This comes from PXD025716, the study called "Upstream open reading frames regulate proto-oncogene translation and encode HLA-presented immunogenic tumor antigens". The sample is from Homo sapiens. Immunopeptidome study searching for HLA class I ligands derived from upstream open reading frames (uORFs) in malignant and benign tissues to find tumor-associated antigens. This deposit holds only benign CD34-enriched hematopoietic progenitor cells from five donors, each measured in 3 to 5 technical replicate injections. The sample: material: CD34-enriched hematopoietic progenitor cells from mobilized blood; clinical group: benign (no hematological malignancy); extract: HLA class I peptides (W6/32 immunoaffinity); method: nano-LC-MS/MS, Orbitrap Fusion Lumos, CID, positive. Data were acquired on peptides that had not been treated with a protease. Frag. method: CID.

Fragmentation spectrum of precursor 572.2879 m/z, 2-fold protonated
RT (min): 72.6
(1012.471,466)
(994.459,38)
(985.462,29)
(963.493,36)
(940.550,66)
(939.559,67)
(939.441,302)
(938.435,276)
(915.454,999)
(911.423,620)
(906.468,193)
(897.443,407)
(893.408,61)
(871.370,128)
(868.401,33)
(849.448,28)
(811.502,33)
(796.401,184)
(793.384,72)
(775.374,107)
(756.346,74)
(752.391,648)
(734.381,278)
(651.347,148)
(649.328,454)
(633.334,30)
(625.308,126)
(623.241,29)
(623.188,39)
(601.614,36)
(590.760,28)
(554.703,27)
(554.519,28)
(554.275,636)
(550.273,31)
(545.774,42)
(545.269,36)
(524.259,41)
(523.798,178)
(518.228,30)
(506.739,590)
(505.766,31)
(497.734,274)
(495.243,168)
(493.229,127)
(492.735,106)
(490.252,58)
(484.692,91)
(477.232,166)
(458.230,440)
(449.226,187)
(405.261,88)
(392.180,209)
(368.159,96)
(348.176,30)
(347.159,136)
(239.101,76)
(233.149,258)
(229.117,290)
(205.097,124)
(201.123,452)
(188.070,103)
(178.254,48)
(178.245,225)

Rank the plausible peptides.
DLYTRFDTL (99%)

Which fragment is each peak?
233.149 y2; 348.176 y3; 495.243 y4; 651.347 y5; 752.391 y6; 915.454 y7; 458.230 y7^2+; 229.117 b2; 392.180 b3; 493.229 b4; 649.328 b5; 796.401 b6; 911.423 b7; 1012.471 b8; 506.739 b8^2+; 477.232 y4-18; 633.334 y5-18; 734.381 y6-18; 897.443 y7-18; 449.226 y7-18^2+; 505.766 y8-18^2+; 893.408 b7-18; 994.459 b8-18; 497.734 b8-18^2+; 201.123 a2

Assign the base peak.
Peak at m/z 915.454, assigned y7: the last 7 residues (YTRFDTL), charge 1+.

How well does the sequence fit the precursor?
Theory gives m/z 572.2877; the error is then +0.4 ppm.

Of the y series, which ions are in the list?
y2, y3, y4, y5, y6 and y7.